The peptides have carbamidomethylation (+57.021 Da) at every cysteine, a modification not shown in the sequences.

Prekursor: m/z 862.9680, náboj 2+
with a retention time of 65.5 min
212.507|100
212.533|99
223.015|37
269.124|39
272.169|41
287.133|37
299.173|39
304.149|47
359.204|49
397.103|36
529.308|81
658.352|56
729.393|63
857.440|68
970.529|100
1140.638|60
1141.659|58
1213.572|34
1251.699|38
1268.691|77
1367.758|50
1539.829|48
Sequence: GQTAVQK[Acetyl]LQAEGLSPR
Conf.: confident, 99%
Modifications: acetylation on K7
Chemical formula: C73H125N23O25
Precursor error: -0.1 ppm
Intensity explained: 61%
Backbone bonds with an ion: 12 of 15
Taxon: Mus musculus
Order not fixed by the main ion series: G1-Q2, G12-L13, P15-R16
Assignments:
y2: 272.169
y3: 359.204
y5: 529.308
y6: 658.352
y7: 729.393
y8: 857.440
y9: 970.529
y10: 1140.638
y11: 1268.691
y12: 1367.758
y14: 1539.829
b3: 287.133
b3-H2O: 269.124

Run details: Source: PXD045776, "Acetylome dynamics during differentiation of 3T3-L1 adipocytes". The sample material stems from Mus musculus. The sample: strain: 3T3-L1; material: differentiating adipocyte cells; extract: acetyl-lysine peptide immunoaffinity enrichment. Digested with trypsin. Analysis was carried out on Q Exactive HF.